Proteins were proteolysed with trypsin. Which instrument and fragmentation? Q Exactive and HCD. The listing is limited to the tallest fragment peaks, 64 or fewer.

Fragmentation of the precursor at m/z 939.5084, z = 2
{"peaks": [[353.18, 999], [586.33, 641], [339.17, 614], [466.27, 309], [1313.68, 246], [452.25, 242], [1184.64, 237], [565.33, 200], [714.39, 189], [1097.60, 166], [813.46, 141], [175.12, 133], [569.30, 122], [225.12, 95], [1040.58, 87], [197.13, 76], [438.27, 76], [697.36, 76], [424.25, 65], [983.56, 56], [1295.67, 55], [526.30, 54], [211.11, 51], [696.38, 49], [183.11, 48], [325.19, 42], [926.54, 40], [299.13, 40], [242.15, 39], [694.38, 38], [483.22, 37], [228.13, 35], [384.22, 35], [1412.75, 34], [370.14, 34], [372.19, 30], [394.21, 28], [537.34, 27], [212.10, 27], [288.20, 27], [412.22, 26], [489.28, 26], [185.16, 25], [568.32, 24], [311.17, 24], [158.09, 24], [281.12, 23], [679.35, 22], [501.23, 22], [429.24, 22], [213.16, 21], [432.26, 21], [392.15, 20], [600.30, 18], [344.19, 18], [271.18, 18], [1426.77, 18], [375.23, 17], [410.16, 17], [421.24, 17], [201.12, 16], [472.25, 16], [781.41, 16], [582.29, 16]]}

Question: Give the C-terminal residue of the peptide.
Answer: Arginine, R.

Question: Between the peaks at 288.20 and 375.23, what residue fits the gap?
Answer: With a residue mass of 87.03, serine (S) matches the gap of 87.03.

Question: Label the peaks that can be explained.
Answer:
158.09  y1-NH3
175.12  y1
183.11  a2
185.16  int LV-CO
201.12  int SL
211.11  b2
212.10  int PGG
213.16  int LV
228.13  int VQ
242.15  int QL
271.18  y2-NH3
288.20  y2
299.13  int PGGS
311.17  a3
325.19  int VQP
339.17  b3
375.23  y3
412.22  int PGGSL
424.25  a4
432.26  y4
438.27  int LVQP
452.25  b4
472.25  y5-NH3
489.28  y5
568.32  y6-H2O
569.30  y6-NH3
586.33  y6
696.38  y7-H2O
697.36  y7-NH3
714.39  y7
781.41  b7
813.46  y8
926.54  y9
983.56  y10
1040.58  y11
1097.60  y12
1426.77  y15

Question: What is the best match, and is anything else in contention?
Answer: (-17.03)-QVQLVETGGGLVQPGGSLR [99%]

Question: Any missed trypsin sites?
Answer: None.

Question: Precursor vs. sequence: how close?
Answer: Expected m/z 939.5076; deviation +0.8 ppm.

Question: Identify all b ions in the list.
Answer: b2, b3, b4 and b7.

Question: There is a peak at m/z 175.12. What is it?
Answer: It is y1 at m/z 175.12: the last residue (R), charge 1+.